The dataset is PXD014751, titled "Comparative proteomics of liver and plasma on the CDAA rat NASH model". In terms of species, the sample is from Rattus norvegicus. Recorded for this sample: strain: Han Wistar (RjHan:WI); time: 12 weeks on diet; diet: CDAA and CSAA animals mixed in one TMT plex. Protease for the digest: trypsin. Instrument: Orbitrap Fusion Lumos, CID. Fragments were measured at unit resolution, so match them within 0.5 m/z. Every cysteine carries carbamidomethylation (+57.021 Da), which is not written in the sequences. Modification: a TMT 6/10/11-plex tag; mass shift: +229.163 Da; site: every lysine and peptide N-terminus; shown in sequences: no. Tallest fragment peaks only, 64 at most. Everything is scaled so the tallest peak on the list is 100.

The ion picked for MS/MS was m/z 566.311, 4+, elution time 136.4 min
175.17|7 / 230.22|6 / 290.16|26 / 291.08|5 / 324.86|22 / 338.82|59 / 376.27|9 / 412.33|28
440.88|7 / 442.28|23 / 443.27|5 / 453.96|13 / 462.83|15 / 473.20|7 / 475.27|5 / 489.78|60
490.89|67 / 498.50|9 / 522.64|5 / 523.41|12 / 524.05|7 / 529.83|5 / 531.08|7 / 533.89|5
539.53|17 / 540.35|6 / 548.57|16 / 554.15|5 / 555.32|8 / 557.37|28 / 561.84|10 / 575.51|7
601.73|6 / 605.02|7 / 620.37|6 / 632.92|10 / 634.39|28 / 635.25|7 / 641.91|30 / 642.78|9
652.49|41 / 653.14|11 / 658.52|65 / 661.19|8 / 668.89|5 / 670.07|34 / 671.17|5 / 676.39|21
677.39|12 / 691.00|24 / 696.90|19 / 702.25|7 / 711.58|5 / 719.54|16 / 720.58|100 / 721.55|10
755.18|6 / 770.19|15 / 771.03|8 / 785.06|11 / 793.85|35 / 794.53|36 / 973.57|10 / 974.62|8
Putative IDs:
1. VIPHFTATADAFKDDR, high
Modified residues: only the fixed ones; Monoisotopic mass: 2261.2210 Da; Matched intensity: 55%; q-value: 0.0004; Protein match: Protein disulfide-isomerase A5 (Pdia5, Q5I0H9); Protein's organism: Rattus norvegicus; Precursor neutral mass: 2261.215 Da; Residues whose order the peaks leave open: V1-I2, P3-H4, T8-D10, A11-D14
Fragment matches: y1 (175.17) | y2 (290.16) | y6^2 (490.89) | y9^2 (634.39) | y10^2 (670.07) | y11^2 (720.58) | y12^2 (793.85) | b2 (442.28) | b4 (676.39) | b4^2 (338.82) | b5^2 (412.33) | b6^2 (462.83) | b7^2 (498.50) | b10^2 (641.91) | b15^3 (696.90) | y12-H2O^2 (785.06) | b10-H2O^2 (632.92) | y7^2 or b8^2 (548.57) | b14^3 or b4-H2O (658.52) | parent-H2O^4 (561.84) | b2 13C (443.27)